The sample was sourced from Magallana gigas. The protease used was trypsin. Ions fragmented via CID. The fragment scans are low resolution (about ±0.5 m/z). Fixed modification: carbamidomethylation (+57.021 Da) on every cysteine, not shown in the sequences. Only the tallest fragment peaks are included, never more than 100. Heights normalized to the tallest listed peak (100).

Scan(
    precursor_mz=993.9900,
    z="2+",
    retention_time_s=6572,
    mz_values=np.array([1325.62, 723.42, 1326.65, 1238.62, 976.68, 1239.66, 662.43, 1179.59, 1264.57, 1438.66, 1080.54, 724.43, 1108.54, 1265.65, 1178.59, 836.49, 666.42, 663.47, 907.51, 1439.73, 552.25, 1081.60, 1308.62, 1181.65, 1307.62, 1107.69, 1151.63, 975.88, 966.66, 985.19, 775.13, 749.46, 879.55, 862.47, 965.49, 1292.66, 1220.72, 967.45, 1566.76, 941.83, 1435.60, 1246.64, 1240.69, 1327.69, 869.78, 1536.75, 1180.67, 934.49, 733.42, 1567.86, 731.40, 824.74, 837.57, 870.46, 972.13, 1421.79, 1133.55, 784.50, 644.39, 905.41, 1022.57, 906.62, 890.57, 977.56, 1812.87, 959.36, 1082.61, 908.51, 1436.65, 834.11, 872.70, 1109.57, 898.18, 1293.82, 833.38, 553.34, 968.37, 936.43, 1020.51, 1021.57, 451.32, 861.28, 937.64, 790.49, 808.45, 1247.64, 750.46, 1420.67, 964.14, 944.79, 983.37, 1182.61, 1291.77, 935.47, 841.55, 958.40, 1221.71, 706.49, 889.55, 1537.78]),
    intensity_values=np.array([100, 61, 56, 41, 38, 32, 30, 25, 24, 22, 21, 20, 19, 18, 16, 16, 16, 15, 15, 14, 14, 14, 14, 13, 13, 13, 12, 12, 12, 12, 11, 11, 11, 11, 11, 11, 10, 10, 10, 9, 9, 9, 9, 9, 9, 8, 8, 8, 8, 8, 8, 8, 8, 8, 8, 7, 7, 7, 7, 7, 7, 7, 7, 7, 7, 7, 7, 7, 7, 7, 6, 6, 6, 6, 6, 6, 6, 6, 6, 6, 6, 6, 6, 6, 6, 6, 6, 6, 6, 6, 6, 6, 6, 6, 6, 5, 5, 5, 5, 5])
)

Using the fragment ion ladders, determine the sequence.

The 2+ precursor at m/z 993.9900 corresponds to a neutral mass of 1985.965 Da.

y ladder, read from the C-terminal end, beginning with water plus a proton (19.018):
y 451.32: +432.30 = unidentified residues
y 552.25: +100.93 = T
y 666.42: +114.17 = N
y 723.42: +57.00 = G
y 836.49: +113.07 = L/I
y 965.49: +129.00 = E
y 1080.54: +115.05 = D
y 1181.65: +101.11 = T
y 1238.62: +56.97 = G
y 1325.62: +87.00 = S
y 1438.66: +113.04 = L/I
y 1566.76: +128.10 = K/Q
Gap between the last y ion and the whole peptide (MH+): 420.21 = unidentified residues

b ladder, read from the N-terminal end, beginning with a proton (1.007):
b 662.43: +661.42 = unidentified residues
b 749.46: +87.03 = S
b 907.51: +158.05 = maybe A + S, or G + T; order not shown
b 1022.57: +115.06 = D
b 1151.63: +129.06 = E
b 1264.57: +112.94 = L/I
b 1435.60: +171.03 = maybe G + N; order not shown
b 1536.75: +101.15 = T
Last b ion to MH+ minus water: 432.21 = unidentified residues

Sequence with mass gaps: [gap 420.21](K/Q)LSGTDELGNT[gap 432.30]. L is written for L/I.

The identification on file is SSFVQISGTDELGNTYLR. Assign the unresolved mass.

420.21: SSFV, 420.201 by calculation
432.30: YLR, 432.249 by calculation
Whole peptide: calculated 1985.969 Da, measured 1985.965.

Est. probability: 0.99
Marked peaks: y12 1325.62 | y6 723.42 | y12 iso1 1326.65 | y11 1238.62 | y11 iso1 1239.66 | b6 662.43 | b12 1264.57 | y13 1438.66 | y9 1080.54 | y6 iso1 724.43 | b12 iso1 1265.65 | y7 836.49 | y5 666.42 | b9 907.51 | y13 iso1 1439.73 | y4 552.25 | y9 iso1 1081.60 | y12-NH3 1308.62 | y10 1181.65 | y12-H2O 1307.62 | b11 1151.63 | precursor-H2O++ 985.19 | b7 749.46 | y8 965.49 | y14 1566.76 | b14 1435.60 | b12-H2O 1246.64 | b15 1536.75 | y14 iso1 1567.86 | b7-H2O 731.40 | y7 iso1 837.57 | y13-NH3 1421.79 | b11-H2O 1133.55 | b6-H2O 644.39 | b10 1022.57 | b9-NH3 890.57 | b9 iso1 908.51 | b14 iso1 1436.65 | y4 iso1 553.34 | y3 451.32 | b7 iso1 750.46 | y13-H2O 1420.67 | y10 iso1 1182.61 | b9-H2O 889.55 | b15 iso1 1537.78